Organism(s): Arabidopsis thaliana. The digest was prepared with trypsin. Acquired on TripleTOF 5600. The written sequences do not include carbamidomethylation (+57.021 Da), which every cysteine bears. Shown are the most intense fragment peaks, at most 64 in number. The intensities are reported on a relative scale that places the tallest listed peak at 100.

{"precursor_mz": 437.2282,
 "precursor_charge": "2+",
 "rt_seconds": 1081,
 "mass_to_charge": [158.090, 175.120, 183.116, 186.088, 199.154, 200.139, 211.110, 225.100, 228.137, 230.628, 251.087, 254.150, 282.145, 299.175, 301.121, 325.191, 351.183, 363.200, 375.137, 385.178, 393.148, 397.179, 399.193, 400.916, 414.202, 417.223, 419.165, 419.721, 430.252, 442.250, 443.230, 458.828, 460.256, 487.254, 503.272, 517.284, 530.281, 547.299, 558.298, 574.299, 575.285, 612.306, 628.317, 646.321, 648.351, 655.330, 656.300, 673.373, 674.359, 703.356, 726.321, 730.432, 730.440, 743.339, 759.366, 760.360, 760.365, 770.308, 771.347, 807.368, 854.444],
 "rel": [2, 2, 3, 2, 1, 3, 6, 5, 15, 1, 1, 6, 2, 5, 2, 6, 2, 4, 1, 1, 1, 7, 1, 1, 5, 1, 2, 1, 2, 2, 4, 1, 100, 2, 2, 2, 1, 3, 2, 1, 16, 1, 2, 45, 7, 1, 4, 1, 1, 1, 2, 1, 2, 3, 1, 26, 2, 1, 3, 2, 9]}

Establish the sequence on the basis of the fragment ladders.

With a charge of 2+, the precursor at m/z 437.2282 amounts to 872.442 Da as a neutral molecule.

y ions, from the C-terminus, starting at water plus a proton (19.018):
y1 175.120: +156.102 = R
y3 363.200: +188.080 = a gap, perhaps G + M, or S + T
y4 460.256: +97.056 = P
y5 575.285: +115.029 = D
y6 646.321: +71.036 = A
y7 760.360: +114.039 = N
Going from the last y ion to the whole peptide (MH+): 113.09 = L/I

Take a proton (1.007) as the start and read the b series from the N-terminus:
b2 228.137: +227.130 = a gap, perhaps A + R, or L/I + N, or Q + V
b3 299.175: +71.038 = A
b4 414.202: +115.027 = D

Result: LNADP[gap 188.080]R, incomplete where a mass is shown. Mass does not tell L from I, so L stands for either.

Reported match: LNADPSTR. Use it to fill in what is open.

ST accounts for the 188.080 gap (calc. 188.080).
Calculated mass 872.435 Da; observed 872.442 Da.

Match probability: 99%
Annotated peaks: 158.090 [y1-NH3] | 175.120 [y1] | 186.088 [internal NA] | 200.139 [a2] | 211.110 [b2-NH3] | 228.137 [b2] | 230.628 [y4^2] | 282.145 [b3-NH3] | 299.175 [b3] | 363.200 [y3] | 397.179 [b4-NH3] | 414.202 [b4] | 442.250 [y4-H2O] | 443.230 [y4-NH3] | 460.256 [y4] | 575.285 [y5] | 628.317 [y6-H2O] | 646.321 [y6] | 743.339 [y7-NH3] | 760.360 [y7]